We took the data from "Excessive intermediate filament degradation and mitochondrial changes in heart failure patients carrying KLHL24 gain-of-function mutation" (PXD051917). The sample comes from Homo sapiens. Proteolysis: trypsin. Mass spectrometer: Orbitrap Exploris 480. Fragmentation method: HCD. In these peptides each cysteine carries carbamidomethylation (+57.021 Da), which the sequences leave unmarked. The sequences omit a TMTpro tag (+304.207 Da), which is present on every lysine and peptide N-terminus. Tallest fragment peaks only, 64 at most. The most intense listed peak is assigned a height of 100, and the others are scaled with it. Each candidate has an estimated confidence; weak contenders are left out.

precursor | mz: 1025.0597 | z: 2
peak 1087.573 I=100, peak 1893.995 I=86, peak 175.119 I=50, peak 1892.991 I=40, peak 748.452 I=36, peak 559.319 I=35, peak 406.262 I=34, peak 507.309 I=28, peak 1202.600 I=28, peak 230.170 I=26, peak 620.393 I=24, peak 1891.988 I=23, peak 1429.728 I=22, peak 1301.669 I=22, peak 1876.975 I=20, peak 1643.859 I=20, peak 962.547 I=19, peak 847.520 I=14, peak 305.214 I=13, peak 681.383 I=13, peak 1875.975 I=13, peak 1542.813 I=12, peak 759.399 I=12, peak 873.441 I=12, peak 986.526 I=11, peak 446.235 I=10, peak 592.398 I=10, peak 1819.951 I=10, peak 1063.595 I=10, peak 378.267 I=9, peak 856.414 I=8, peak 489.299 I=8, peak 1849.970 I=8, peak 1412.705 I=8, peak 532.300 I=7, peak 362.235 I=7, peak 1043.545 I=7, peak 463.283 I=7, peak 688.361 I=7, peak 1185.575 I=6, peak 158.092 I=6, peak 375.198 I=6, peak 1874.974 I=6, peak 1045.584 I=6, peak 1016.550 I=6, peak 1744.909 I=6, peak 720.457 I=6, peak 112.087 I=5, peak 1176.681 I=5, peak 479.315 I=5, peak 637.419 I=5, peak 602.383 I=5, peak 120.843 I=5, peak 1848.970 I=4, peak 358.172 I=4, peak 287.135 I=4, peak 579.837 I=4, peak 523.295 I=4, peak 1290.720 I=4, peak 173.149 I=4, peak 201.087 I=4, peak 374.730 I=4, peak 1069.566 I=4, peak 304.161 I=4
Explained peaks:
175.119 y1
304.161 y2
375.198 y3
446.235 y4
559.319 y5
688.361 y6
759.399 y7
873.441 y8
986.526 y9
1087.573 y10
1202.600 y11
1301.669 y12
1429.728 y13
1542.813 y14
1643.859 y15
406.262 b1
507.309 b2
620.393 b3
748.452 b4
847.520 b5
962.547 b6
1063.595 b7
1176.681 b8
1290.720 b9
158.092 y1-NH3
287.135 y2-NH3
358.172 y3-NH3
856.414 y8-NH3
1069.566 y10-H2O
1185.575 y11-NH3
1412.705 y13-NH3
489.299 b2-H2O
602.383 b3-H2O
1045.584 b7-H2O
378.267 a1
479.315 a2
592.398 a3
720.457 a4
1016.550 precursor-NH3++
201.087 int(AE)
112.087 R-NH3 immonium
305.214 cleaved tag
Assignment: TTLQVDTLNAELAAER (high)
Modifications: only the fixed ones; Theoretical neutral mass: 2048.1074 Da; Error: -1.3 ppm; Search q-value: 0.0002; Protein match: Myosin-10 (MYH10, P35580); Species: Homo sapiens; Stretches of unproven order: none